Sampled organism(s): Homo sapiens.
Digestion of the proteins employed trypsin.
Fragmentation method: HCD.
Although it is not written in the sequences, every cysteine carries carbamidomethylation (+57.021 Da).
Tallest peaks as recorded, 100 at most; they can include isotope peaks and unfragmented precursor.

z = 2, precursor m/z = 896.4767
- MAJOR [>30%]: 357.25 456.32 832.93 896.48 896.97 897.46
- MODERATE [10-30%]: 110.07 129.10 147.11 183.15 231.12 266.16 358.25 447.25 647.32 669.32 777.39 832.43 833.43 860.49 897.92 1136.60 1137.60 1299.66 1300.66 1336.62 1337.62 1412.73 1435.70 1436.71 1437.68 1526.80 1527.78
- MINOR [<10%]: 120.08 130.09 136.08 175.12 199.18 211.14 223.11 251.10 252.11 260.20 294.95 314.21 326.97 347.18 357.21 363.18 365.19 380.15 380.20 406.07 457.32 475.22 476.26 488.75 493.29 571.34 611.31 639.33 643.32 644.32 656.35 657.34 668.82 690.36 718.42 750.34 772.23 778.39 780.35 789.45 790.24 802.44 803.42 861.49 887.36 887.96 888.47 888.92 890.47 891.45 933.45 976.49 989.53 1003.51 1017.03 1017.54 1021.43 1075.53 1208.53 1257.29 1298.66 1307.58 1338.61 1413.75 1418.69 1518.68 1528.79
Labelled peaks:
y1: 147.11
y2: 260.20
y3: 357.25
y4: 456.32
y5: 571.34
y6: 718.42
y7: 789.45
y8: 860.49
y9: 989.53
y10: 1136.60
y11: 1299.66
y12: 1412.73
y13: 1526.80
y14 2+: 832.43
b2: 266.16
b3: 380.20
b4: 493.29
b5: 656.35
b6: 803.42
b8: 1003.51
b10 2+: 611.31
b11: 1336.62
b11 2+: 668.82
b12: 1435.70
y1-H2O: 129.10
y1-NH3: 130.09
b3-NH3: 363.18
b4-NH3: 476.26
b5-NH3: 639.33
precursor-NH3 2+: 887.96
precursor 2+: 896.48
PL-CO internal: 183.15
PL internal: 211.14
HN internal: 252.11
HNL internal: 365.19
Imm-H: 110.07
Imm-F: 120.08
Imm-Y: 136.08
y3 M+1: 358.25
y4 M+1: 457.32
b11 2+ M+1: 669.32
y14 2+ M+1: 832.93
y14 2+ M+2: 833.43
y8 M+1: 861.49
y10 M+1: 1137.60
y11 M+1: 1300.66
b11 M+1: 1337.62
b12 M+1: 1436.71
Ranked matches:
1) KHNLYFEAAFDVPLK - 99%
Mods: none
Formula: C86H126N20O22
Calculated mass: 1790.9356 Da
Explained intensity: 59%
Source protein: Biotinidase (BTD, P43251)
Residues: 212-226
Organism: Homo sapiens
Observed mass: 1790.939 Da
Order taken from the database: none